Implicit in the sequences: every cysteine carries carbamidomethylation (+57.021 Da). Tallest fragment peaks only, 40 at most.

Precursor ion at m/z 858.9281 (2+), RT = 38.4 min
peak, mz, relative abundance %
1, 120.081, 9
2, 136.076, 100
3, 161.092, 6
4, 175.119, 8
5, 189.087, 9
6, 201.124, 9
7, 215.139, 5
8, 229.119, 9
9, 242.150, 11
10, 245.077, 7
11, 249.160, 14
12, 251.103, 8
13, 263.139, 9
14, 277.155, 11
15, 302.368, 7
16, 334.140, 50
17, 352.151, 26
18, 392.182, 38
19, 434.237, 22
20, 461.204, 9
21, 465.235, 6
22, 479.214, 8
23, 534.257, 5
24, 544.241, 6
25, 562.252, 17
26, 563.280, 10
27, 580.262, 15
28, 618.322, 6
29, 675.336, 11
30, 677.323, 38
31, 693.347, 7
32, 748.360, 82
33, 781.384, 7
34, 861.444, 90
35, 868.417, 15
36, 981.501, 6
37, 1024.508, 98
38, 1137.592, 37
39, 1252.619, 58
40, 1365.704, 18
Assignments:
y1 +R	175.119
y4 +GTT	434.237
y5 +E	563.280
y6 +N	677.323
y7 +A	748.360
y8 +L	861.444
y9 +Y	1024.508
y10 +L	1137.592
y11 +D	1252.619
y12 +L	1365.704
b2 +TS	189.087
b3 +Y	352.151
b4 +L	465.235
b5 +D	580.262
b6 +L	693.347
b3-H2O	334.140
b5-H2O	562.252
b6-H2O	675.336
a2	161.092
internal LD-CO	201.124
internal LD	229.119
internal YL-CO	249.160
internal SY	251.103
internal YL	277.155
internal YLD	392.182
internal SYLD	479.214
imm(Y)	136.076
Best match: TSYLDLYLANEGTTR (almost certain, 99%)
Modified residues: none
Chemical formula: C75H117N19O27
Calculated monoisotopic mass: 1715.8366 Da
Share of listed intensity explained: 89%
Backbone bonds with an ion: 11 of 14
Precursor neutral mass: 1715.842 Da
Stretches of unproven order: T1-S2, G12-T14

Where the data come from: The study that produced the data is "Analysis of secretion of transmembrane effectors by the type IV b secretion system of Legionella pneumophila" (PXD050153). The biological material was derived from Legionella pneumophila. Digestion protease: trypsin. For these measurements the instrument was Q Exactive and fragmentation was done by HCD.